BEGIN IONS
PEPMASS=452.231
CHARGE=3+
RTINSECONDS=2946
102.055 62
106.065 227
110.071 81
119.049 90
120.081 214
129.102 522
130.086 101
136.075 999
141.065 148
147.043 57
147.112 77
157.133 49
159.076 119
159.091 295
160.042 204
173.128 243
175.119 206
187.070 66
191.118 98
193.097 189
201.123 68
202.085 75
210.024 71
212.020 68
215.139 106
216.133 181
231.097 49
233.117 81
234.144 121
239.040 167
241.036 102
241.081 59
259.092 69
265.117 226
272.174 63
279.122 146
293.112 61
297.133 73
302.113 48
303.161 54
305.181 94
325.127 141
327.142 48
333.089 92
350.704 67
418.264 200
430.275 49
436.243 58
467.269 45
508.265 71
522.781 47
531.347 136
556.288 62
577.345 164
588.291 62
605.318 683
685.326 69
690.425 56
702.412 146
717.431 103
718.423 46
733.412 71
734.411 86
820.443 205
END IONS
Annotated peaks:
175.12 → y1 +R
508.27 → y3 +FW
605.32 → y4 +P
303.16 → y4++
733.41 → y5 +K
820.44 → y6 +S
467.27 → y7++ +L
293.11 → b2 +YE
588.29 → y4-NH3
522.78 → y8-H2O++
265.12 → a2
102.06 → imm. E
120.08 → imm. F
136.08 → imm. Y
159.09 → imm. W
Proposed peptide: YEELSKPFWR (99%)
PTMs: none; Calculated monoisotopic mass: 1353.6717 Da; Share of listed intensity explained: 38%; Cleavages seen: 7 of 9; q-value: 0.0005; Order taken from the database: Y1-E2, F8-W9

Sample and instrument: Enzyme used for proteolysis: trypsin. MS/MS acquired on Q Exactive.